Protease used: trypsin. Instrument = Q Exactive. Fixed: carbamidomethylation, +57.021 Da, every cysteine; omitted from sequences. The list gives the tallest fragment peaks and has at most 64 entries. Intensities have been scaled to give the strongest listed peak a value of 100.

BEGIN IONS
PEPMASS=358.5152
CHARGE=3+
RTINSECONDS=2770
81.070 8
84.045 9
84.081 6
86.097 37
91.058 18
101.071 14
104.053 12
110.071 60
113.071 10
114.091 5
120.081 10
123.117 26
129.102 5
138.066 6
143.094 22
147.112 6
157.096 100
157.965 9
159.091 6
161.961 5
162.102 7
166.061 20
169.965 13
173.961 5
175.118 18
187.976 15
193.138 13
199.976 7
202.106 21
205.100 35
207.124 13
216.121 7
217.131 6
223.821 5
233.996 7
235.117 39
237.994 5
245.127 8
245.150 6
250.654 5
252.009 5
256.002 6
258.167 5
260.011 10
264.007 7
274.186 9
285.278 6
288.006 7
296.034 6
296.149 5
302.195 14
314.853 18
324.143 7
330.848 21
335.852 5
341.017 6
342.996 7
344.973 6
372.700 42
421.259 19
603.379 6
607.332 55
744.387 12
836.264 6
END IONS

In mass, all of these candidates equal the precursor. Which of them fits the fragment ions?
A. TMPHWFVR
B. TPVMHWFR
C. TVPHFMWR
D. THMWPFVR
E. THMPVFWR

It's A: TMPHWFVR. Counting the matched b and y ions gives 6 for A, 1 for B, 1 for C, 3 for D and 2 for E.

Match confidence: very high
Fragment matches:
104.053 imm M
110.071 imm H
120.081 imm F
159.091 imm W
175.118 y1
205.100 a2
274.186 y2
372.700 y5(2+)
421.259 y3
607.332 y4
744.387 y5